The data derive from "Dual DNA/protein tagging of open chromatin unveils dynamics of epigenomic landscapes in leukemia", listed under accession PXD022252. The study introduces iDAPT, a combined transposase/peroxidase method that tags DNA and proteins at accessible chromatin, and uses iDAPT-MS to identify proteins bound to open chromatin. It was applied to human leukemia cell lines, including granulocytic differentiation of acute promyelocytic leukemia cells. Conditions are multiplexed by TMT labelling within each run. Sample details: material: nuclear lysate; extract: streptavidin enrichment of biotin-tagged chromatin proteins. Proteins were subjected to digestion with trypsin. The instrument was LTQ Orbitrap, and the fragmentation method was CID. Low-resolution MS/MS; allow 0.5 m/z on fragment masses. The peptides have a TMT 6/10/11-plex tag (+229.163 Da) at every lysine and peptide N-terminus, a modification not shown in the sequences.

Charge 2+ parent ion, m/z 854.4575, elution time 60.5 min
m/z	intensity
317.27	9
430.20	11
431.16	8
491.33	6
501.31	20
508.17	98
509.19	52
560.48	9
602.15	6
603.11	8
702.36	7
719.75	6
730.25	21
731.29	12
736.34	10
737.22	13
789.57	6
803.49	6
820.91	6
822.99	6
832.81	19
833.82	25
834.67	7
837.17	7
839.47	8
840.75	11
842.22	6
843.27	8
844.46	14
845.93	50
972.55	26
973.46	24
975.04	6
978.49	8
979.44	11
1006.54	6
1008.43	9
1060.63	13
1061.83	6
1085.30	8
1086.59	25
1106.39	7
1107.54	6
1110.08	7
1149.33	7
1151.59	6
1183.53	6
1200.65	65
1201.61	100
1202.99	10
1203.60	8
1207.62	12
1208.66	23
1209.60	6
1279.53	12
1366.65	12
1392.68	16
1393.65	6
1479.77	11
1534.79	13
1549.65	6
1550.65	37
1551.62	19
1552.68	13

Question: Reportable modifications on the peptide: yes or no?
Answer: No, none to report.

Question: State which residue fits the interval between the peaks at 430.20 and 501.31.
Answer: The separation is 71.11, consistent with alanine (A) at residue mass 71.04.

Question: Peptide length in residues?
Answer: Residues: 13.

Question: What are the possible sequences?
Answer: SLATQLELDGFER (confidence 99%)

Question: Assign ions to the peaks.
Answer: [(317.27, "b1"), (430.20, "b2"), (491.33, "y4-NH3"), (501.31, "b3"), (508.17, "y4"), (702.36, "a5"), (736.34, "y6"), (845.93, "precursor-H2O++"), (972.55, "b7"), (978.49, "y8"), (1106.39, "y9"), (1107.54, "y9 M+1"), (1183.53, "b9-NH3"), (1200.65, "b9"), (1207.62, "y10")]

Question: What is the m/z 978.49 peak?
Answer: Ion y8 is the peak at m/z 978.49: the last 8 residues (LELDGFER), charge 1+.